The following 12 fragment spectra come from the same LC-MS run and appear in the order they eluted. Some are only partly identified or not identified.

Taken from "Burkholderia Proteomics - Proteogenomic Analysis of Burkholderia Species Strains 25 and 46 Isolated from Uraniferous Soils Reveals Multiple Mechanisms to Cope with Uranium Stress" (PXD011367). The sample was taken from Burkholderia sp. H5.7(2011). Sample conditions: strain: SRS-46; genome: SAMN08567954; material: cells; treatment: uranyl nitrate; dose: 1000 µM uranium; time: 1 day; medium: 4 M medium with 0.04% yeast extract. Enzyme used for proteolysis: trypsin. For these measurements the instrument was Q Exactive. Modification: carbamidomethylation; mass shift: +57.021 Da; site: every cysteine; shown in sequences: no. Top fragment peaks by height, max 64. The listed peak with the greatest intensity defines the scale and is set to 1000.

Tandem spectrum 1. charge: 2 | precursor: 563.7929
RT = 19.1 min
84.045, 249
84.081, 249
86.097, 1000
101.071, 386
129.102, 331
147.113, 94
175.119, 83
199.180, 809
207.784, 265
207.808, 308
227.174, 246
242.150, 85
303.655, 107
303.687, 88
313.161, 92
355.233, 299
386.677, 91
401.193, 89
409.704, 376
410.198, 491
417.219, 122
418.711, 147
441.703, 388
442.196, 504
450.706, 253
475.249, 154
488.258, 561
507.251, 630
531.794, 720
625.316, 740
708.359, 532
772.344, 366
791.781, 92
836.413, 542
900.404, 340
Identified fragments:
ion	m/z
y1 +R	175.119
y3 +NQ	417.219
y4 +A	488.258
y5 +H	625.316
y5++	313.161
y6 +M(+15.99)	772.344
y6++	386.677
y7 +Q	900.404
y7++	450.706
y8++ +L	507.251
b2 +IL	227.174
b3 +Q	355.233
y7-CH4SO	836.413
y7-CH4SO++	418.711
y7-NH3++	442.196
y8-CH4SO++	475.249
a2	199.180
p-CH4SO++	531.794
internal LQ	242.150
imm. Q-NH3	84.045
imm. L/I	86.097
imm. Q	101.071
Proposed sequence: ILQM(+15.99)HANQR
Confidence: 99%
Chemical formula: C46H79N17O14S
Precursor error: -0.1 ppm
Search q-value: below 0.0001
Precursor neutral mass: 1125.571 Da
Order taken from the database: N7-Q8

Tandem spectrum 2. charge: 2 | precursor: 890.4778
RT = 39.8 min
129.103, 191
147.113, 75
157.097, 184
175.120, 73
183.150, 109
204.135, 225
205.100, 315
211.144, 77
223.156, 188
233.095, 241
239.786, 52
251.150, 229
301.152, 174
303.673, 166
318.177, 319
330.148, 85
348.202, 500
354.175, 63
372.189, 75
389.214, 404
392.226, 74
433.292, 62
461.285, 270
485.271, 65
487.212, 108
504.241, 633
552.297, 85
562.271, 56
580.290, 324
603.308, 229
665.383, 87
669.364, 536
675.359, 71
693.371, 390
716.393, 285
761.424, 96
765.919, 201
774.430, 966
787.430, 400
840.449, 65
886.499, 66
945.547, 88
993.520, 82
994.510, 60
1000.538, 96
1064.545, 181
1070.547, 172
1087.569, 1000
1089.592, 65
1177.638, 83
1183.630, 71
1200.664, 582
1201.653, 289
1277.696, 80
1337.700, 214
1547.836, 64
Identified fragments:
ion	m/z
y1 +K	147.113
y2 +G	204.135
y3 +N	318.177
y4 +A	389.214
y5 +D	504.241
y6 +V	603.308
y7 +L	716.393
y8 +A	787.430
y9 +V	886.499
y10 +N	1000.538
y11 +S	1087.569
y12 +I	1200.664
y13++ +H	669.364
y15++ +PL	774.430
b2 +TM	233.095
b3 +P	330.148
b5 +LH	580.290
b6 +I	693.371
b9 +SNV	993.520
b10 +A	1064.545
b11 +L	1177.638
y1-H2O	129.103
y3-NH3	301.152
y4-NH3	372.189
y5-NH3	487.212
y11-NH3	1070.547
y12-NH3	1183.630
y15-NH3++	765.919
b6-H2O	675.359
a2	205.100
a5	552.297
a6	665.383
internal PL-CO	183.150
internal PL	211.144
internal LH-CO	223.156
internal LH	251.150
internal PLH	348.202
internal PLHI	461.285
Proposed sequence: TMPLHISNVALVDANGK
Confidence: 99%
Chemical formula: C77H130N22O24S
Precursor error: +3.4 ppm
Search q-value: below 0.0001
Precursor neutral mass: 1778.941 Da
Order taken from the database: T1-M2

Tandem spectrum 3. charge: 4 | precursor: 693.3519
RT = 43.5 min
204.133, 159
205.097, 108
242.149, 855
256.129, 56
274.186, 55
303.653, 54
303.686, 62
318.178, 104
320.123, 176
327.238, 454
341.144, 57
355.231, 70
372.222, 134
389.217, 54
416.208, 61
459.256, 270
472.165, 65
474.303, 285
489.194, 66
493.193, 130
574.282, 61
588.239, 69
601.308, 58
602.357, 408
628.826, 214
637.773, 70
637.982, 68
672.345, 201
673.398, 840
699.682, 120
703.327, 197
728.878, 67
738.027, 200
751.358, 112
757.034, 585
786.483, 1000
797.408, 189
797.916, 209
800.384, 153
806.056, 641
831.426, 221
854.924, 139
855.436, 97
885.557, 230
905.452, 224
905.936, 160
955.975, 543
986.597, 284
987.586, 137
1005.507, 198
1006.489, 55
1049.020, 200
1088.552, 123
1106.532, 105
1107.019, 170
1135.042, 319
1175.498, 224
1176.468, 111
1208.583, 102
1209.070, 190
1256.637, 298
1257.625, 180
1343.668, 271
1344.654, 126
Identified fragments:
ion	m/z
y2 +GK	204.133
y4 +PA	372.222
y5 +S	459.256
y6 +D	574.282
y7 +E	703.327
y8 +K	831.426
y8++	416.208
y11 +GSI	1088.552
y13 +PA	1256.637
y13++	628.826
y14 +S	1343.668
y14++	672.345
y15++ +I	728.878
y16++ +H	797.408
y17++ +D	854.924
y18++ +T	905.452
y19++ +T	955.975
y20++ +V	1005.507
y21++ +S	1049.020
y21+++	699.682
y22++ +D	1106.532
y22+++	738.027
y23++ +G	1135.042
y23+++	757.034
y24++ +F	1208.583
y24+++	806.056
b3 +ALG	242.149
b4 +I	355.231
b24+++	800.384
a4	327.238
internal FG	205.097
internal SPA	256.129
internal GIF	318.178
internal FGD	320.123
y16++ 13C	797.916
Proposed sequence: ALGIFGDSVTTDHISPAGSIKEDSPAGK
Confidence: 99%
Chemical formula: C120H192N32O43
Precursor error: -1.3 ppm
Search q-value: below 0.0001
Precursor neutral mass: 2769.378 Da
Order taken from the database: A1-G3, P16-A17, G18-I20, P25-A26, G27-K28
Probable second peptide in the scan: TSDNAGDGTTTATVLAQSIVR (3+), giving y2 274.186, y4 474.303, b5 489.194, y5 602.357, y6 673.398, y7 786.483, y9 986.597

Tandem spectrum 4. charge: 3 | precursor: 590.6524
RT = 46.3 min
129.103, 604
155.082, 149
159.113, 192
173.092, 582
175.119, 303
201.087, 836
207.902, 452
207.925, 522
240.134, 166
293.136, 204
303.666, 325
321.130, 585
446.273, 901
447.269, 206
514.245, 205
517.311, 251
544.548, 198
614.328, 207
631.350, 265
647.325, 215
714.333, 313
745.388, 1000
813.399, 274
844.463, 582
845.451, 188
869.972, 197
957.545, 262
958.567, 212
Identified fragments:
ion	m/z
y1 +R	175.119
y4 +GIT	446.273
y5 +A	517.311
y6 +N	631.350
y7 +N	745.388
y8 +V	844.463
y9 +L	957.545
b2 +AE	201.087
b7	714.333
b8 +V	813.399
y6-NH3	614.328
a2	173.092
Proposed sequence: AEVGEIDVLVNNAGITR
Confidence: 99%
Chemical formula: C75H128N22O27
Precursor error: +1.9 ppm
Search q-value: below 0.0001
Precursor neutral mass: 1768.935 Da
Order taken from the database: A1-E2, V3-D7, G14-T16

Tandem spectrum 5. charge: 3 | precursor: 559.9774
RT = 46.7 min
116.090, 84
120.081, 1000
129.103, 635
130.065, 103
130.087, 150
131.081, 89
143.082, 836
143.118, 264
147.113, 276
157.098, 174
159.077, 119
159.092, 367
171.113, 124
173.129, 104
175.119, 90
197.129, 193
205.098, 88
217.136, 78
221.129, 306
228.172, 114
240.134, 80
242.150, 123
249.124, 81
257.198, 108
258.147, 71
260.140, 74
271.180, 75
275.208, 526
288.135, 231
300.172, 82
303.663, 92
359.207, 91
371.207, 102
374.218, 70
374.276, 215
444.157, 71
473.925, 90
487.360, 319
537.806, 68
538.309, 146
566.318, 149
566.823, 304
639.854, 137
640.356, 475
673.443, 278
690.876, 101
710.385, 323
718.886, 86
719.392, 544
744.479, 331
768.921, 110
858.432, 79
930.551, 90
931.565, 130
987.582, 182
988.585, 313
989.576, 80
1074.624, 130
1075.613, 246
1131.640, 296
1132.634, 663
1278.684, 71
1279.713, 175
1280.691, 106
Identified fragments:
ion	m/z
y1 +K	147.113
y2 +K	275.208
y3 +V	374.276
y4 +L	487.360
y5 +W	673.443
y6 +A	744.479
y7 +W	930.551
y8 +G	987.582
y9 +S	1074.624
y9++	537.806
y10 +G	1131.640
y10++	566.318
y11 +F	1278.684
y11++	639.854
y13++ +GT	718.886
b2 +AA	143.082
b3 +V	242.150
y1-H2O	129.103
y1-NH3	130.087
y2-H2O	257.198
y13-NH3++	710.385
internal GT-CO	131.081
internal AV-CO	143.118
internal VG	157.098
internal GT	159.077
internal AV	171.113
internal FG	205.098
internal TF-CO	221.129
internal VK	228.172
internal VGT-H2O	240.134
internal TF	249.124
internal VGT	258.147
internal WL	300.172
internal AWL	371.207
imm. F	120.081
imm. W	159.092
Proposed sequence: AAVGTFGSGWAWLVKK
Confidence: 99%
Chemical formula: C81H120N20O19
Precursor error: +3.9 ppm
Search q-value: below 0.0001
Precursor neutral mass: 1676.910 Da
Order taken from the database: G4-T5

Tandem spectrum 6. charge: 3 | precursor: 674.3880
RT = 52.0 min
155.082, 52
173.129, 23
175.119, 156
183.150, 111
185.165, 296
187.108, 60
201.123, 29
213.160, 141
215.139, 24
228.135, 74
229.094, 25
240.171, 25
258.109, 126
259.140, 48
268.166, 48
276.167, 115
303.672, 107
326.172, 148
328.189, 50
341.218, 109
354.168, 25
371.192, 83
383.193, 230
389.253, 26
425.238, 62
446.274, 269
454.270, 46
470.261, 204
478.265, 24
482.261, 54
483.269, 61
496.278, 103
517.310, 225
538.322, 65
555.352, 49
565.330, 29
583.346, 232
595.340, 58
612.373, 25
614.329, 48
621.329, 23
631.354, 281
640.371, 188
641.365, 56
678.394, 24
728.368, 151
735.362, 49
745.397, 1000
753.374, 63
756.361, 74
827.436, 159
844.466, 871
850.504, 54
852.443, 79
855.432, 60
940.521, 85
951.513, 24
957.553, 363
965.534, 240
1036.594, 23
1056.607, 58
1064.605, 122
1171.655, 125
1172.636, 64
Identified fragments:
ion	m/z
y1 +R	175.119
y2 +T	276.167
y3 +I	389.253
y4 +G	446.274
y5 +A	517.310
y6 +N	631.354
y7 +N	745.397
y8 +V	844.466
y9 +L	957.553
b2 +IV	213.160
b10	1064.605
y2-NH3	259.140
y6-NH3	614.329
y7-NH3	728.368
y8-NH3	827.436
y9-NH3	940.521
a2	185.165
internal GP	155.082
internal IT	215.139
internal NN	229.094
internal VDI	328.189
internal PVDI	425.238
internal PVDIL	538.322
Proposed sequence: IVRDVGPVDILVNNAGITR
Confidence: 99%
Chemical formula: C88H153N27O27
Precursor error: -0.4 ppm
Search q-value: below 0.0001
Precursor neutral mass: 2020.142 Da
Order taken from the database: I1-V2, R3-I10

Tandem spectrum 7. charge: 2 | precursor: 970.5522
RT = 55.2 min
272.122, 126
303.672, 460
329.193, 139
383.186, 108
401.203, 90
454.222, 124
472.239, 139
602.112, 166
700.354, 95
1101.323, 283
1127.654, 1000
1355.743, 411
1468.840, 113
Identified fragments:
ion	m/z
y3 +PGR	329.193
y10	1127.654
y13 +IDL	1468.840
b4	401.203
b5 +A	472.239
b7 +ID	700.354
b4-H2O	383.186
b5-H2O	454.222
internal AEA	272.122
Proposed sequence: SIAEAIDLPVILYNVPGR
Confidence: 90%
Chemical formula: C89H146N22O26
Precursor error: +6.2 ppm
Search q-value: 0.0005
Protein match: 4-hydroxy-tetrahydrodipicolinate synthase (dapA, A0A119UPL4)
Precursor neutral mass: 1939.090 Da
Order taken from the database: S1-E4, I6-D7, P9-V15, P16-R18

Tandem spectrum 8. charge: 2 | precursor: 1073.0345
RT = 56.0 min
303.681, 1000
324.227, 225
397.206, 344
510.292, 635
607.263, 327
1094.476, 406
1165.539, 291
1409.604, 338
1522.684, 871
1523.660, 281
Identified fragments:
ion	m/z
y5	607.263
y10	1094.476
y11 +A	1165.539
y13 +DE	1409.604
y14 +L	1522.684
b4	397.206
b5 +L	510.292
internal PIL	324.227
Proposed sequence: DAPILILDEATSALDSESER
Confidence: 90%
Chemical formula: C90H149N23O37
Precursor error: +2.8 ppm
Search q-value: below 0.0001
Precursor neutral mass: 2144.054 Da
Order taken from the database: D1-I4, D8-E9, T11-D15, S16-R20

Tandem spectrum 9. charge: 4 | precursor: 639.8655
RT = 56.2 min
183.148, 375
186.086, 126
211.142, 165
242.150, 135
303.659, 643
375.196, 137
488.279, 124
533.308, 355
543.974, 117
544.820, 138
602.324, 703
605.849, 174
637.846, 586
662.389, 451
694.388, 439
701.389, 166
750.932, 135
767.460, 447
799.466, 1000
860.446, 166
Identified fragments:
ion	m/z
y9++	488.279
y10++ +I	544.820
y11++ +D	602.324
y12++ +A	637.846
y13++ +L	694.388
y14++ +L	750.932
y15++ +P	799.466
y15+++	533.308
b8	860.446
y12-CH4SO++	605.849
y13-CH4SO++	662.389
y15-CH4SO++	767.460
internal PL-CO	183.148
internal PL	211.142
Proposed sequence: VVLQDFTGVPLLADIAAM(+15.99)RGVAKR
Confidence: 90%
Chemical formula: C114H194N32O32S
Precursor error: +2.8 ppm
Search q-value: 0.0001
Precursor neutral mass: 2555.433 Da
Order taken from the database: V1-G8, A16-R24

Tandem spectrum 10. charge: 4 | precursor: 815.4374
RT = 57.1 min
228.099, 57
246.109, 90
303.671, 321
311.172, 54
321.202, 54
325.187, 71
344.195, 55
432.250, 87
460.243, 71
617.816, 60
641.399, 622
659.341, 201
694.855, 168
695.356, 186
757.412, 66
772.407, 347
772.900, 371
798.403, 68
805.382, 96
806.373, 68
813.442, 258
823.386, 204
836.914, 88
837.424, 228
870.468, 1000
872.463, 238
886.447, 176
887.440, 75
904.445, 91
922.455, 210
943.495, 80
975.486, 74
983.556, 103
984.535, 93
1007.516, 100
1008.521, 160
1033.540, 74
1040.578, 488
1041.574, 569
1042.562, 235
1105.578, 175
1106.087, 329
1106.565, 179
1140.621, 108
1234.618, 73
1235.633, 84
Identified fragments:
ion	m/z
y6	641.399
y6++	321.202
y8 +GD	813.442
y9 +G	870.468
y10 +I	983.556
y11 +G	1040.578
b3 +SGT	246.109
b5 +LT	460.243
b8 +YEA	823.386
b9 +V	922.455
b12 +AQL	1234.618
b3-H2O	228.099
b8-H2O	805.382
b9-H2O	904.445
b10-H2O	975.486
internal PIN	325.187
y11 13C	1041.574
Proposed sequence: SGTLTYEAVAQLTALGLGQSSAVGIGGDPINGLK
Confidence: 90%
Chemical formula: C142H236N38O49
Precursor error: +1.9 ppm
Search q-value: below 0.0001
Precursor neutral mass: 3257.720 Da
Order taken from the database: S1-T3, L4-T5, Y6-A8, A10-L12, T13-V23, G27-D28, P29-K34

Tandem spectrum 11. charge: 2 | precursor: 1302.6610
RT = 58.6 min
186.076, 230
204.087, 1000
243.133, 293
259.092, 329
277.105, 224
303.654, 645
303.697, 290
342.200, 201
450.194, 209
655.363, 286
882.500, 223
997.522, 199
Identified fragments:
ion	m/z
y2 +EE	277.105
b3 +LLD	342.200
b6 +ALE	655.363
b8 +NL	882.500
b9 +D	997.522
y2-H2O	259.092
Proposed sequence: LLDALENLDDVQEVYTNAVIVEE
Confidence: 60%
Not ruled out: something unlisted, 40%
Precursor neutral mass: 2603.307 Da

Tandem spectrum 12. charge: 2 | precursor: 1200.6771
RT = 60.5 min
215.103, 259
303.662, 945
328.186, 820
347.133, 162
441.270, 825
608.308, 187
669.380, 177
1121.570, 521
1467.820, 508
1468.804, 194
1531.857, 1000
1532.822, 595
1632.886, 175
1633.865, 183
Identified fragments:
ion	m/z
y6	608.308
y16	1632.886
b2 +DV	215.103
b3 +L	328.186
b4 +L	441.270
b6 +LD	669.380
Proposed sequence: DVLLLDVTPLSLGIETLGGVM(+15.99)TK
Confidence: 90%
Chemical formula: C107H186N24O35S
Precursor error: +6.8 ppm
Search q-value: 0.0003
Precursor neutral mass: 2399.340 Da
Order taken from the database: D1-V2, L5-D6, T8-L17, G18-K23